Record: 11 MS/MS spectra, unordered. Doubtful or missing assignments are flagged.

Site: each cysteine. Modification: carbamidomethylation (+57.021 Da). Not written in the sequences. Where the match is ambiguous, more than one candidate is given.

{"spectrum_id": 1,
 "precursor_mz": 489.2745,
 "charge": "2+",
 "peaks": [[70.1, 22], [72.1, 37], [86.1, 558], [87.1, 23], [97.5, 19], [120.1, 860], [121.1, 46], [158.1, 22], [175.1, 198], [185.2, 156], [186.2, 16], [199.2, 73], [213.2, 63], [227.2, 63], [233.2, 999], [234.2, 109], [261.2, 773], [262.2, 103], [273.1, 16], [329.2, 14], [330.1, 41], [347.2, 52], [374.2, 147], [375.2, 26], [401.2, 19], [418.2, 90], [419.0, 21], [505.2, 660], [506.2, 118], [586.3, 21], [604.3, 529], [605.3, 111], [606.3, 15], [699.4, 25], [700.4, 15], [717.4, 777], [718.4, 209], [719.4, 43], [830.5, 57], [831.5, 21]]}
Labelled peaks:
175.1 y1
418.2 y3
505.2 y4
604.3 y5
717.4 y6
261.2 b2
374.2 b3
158.1 y1-17
273.1 y2-17
401.2 y3-17
586.3 y5-18
699.4 y6-18
233.2 a2
72.1 imm V
86.1 imm L/I
120.1 imm F
375.2 b3 isotope
506.2 y4 isotope
605.3 y5 isotope
718.4 y6 isotope
Candidate: [Acetyl]-FALVSKDR, probability 0.99
PTMs: acetylation on the N-terminus; Error: +0.3 ppm; Order taken from the database: F1-A2, K6-D7

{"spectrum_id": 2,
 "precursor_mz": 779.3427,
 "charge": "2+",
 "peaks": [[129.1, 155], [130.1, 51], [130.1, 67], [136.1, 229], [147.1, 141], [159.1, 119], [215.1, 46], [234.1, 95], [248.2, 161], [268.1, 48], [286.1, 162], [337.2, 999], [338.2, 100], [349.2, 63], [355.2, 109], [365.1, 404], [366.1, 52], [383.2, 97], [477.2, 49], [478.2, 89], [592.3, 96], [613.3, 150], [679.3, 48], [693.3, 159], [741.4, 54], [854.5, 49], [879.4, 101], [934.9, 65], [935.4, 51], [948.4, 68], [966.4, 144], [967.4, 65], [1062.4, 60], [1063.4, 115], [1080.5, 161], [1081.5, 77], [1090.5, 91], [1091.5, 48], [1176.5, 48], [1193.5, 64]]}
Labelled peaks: nothing assigned
Candidate: unassigned

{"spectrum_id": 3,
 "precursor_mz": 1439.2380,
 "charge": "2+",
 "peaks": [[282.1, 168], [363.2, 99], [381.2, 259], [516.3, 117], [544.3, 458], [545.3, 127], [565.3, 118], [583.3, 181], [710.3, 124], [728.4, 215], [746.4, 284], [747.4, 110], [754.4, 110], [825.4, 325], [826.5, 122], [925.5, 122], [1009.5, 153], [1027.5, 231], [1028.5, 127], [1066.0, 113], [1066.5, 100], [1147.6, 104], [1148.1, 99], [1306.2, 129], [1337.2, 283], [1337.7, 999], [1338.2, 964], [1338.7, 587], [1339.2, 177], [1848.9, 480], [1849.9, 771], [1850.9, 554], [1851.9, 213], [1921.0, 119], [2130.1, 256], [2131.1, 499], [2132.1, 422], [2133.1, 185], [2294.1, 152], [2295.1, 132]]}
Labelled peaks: nothing assigned
Candidate: no reliable match

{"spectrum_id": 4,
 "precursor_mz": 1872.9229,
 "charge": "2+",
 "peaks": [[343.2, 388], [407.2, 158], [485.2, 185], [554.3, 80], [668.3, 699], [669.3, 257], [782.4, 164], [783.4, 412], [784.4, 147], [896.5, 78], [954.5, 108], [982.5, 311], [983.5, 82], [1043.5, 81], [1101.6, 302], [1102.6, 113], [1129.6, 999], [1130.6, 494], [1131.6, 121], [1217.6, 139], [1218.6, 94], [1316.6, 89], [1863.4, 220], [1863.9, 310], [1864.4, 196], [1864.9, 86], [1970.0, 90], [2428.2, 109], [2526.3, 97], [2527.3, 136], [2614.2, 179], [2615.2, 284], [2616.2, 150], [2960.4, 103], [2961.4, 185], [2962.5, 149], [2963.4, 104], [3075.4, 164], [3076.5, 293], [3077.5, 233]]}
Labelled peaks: nothing assigned
Candidate: unidentified

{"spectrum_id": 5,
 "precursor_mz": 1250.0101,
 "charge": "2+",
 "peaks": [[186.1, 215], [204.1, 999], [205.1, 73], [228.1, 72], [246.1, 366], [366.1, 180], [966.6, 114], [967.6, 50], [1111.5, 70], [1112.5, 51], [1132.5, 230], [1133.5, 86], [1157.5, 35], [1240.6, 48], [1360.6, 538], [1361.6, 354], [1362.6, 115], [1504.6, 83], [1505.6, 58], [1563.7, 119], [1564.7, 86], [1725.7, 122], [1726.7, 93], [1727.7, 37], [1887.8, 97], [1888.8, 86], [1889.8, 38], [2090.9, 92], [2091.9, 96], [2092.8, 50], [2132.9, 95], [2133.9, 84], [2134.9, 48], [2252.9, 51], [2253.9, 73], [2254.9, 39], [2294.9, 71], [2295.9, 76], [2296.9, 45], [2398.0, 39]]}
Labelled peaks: nothing assigned
Candidate: no reliable match

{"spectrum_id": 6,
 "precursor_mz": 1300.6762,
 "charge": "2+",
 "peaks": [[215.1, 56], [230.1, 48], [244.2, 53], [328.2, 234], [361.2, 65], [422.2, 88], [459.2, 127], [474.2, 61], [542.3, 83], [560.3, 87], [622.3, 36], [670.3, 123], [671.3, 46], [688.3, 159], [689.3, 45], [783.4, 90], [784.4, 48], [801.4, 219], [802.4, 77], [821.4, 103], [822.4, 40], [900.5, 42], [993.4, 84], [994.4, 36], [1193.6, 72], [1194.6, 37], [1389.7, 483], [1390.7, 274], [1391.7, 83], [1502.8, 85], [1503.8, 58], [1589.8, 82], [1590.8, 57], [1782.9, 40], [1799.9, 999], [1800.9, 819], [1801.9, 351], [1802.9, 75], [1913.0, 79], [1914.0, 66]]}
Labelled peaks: nothing assigned
Candidate: no peptide assigned

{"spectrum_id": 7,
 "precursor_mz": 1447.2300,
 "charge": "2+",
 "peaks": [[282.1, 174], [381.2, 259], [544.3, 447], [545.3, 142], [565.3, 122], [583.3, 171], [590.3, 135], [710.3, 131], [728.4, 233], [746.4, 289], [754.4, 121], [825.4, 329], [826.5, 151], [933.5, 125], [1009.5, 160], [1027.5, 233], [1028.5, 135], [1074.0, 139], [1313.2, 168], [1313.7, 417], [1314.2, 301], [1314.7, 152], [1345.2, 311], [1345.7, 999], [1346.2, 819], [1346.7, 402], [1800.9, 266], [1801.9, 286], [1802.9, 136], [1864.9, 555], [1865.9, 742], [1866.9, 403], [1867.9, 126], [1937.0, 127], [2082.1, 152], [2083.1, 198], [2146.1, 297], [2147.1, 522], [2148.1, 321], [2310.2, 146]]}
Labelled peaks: nothing assigned
Candidate: none found

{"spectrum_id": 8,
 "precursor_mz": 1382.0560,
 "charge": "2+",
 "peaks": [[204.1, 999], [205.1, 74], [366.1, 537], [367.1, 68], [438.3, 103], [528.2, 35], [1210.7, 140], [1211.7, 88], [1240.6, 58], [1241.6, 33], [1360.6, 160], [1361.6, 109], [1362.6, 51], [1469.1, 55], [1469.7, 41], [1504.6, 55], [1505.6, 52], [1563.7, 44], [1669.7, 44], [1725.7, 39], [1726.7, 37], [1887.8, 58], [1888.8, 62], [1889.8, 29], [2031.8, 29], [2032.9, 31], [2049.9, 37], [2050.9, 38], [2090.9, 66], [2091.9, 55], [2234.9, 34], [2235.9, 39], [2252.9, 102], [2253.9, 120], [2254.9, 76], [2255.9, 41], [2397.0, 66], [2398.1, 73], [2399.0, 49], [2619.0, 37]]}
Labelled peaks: nothing assigned
Candidate: no confident match

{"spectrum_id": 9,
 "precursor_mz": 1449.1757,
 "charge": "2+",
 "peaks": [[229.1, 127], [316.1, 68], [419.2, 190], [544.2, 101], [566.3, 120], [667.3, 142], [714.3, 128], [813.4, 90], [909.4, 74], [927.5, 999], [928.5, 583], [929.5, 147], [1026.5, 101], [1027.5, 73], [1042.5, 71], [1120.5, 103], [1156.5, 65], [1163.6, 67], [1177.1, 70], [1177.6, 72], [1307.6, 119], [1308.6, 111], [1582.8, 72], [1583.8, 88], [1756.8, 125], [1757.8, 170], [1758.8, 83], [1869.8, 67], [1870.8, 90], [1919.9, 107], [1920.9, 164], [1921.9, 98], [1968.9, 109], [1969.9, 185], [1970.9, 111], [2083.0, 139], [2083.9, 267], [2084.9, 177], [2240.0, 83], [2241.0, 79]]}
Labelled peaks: nothing assigned
Candidate: unknown

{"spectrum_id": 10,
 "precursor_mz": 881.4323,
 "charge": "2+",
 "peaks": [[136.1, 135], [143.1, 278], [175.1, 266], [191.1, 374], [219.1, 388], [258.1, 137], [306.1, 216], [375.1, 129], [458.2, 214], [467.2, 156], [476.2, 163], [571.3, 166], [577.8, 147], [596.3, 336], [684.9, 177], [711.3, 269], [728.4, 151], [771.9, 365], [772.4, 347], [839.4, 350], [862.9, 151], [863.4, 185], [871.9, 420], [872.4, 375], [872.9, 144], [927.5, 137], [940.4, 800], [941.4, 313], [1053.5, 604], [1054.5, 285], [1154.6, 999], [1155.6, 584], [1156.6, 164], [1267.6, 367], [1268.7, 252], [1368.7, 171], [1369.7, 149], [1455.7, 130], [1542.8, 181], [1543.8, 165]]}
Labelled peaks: nothing assigned
Candidate: unidentified

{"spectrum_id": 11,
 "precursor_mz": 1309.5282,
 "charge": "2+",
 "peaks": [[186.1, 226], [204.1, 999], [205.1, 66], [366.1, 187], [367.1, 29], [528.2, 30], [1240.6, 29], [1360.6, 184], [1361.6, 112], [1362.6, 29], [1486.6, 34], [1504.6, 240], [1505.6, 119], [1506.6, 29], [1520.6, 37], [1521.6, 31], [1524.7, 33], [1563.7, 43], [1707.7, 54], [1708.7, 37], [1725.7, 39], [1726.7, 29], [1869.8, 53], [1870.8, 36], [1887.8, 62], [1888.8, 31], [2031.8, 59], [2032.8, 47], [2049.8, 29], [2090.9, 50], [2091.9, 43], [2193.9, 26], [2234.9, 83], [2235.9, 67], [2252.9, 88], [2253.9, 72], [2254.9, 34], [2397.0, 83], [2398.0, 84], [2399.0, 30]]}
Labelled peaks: nothing assigned
Candidate: no peptide assigned

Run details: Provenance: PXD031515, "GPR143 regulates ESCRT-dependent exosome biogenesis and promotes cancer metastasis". Material from Homo sapiens was analysed. The study asks how the atypical GPCR GPR143 controls ESCRT-dependent exosome biogenesis and exosome cargo in cancer cells. Proteins from either purified exosomes or GPR143-FLAG immunoprecipitates were separated by SDS gel, sliced and analysed by LC-MS/MS. The runs appear to compare GPR143-overexpressing samples (O) with vector controls (V), two samples each cut into nine gel slices. Data acquired on Q Exactive. Low-resolution MS/MS; allow 0.5 m/z on fragment masses.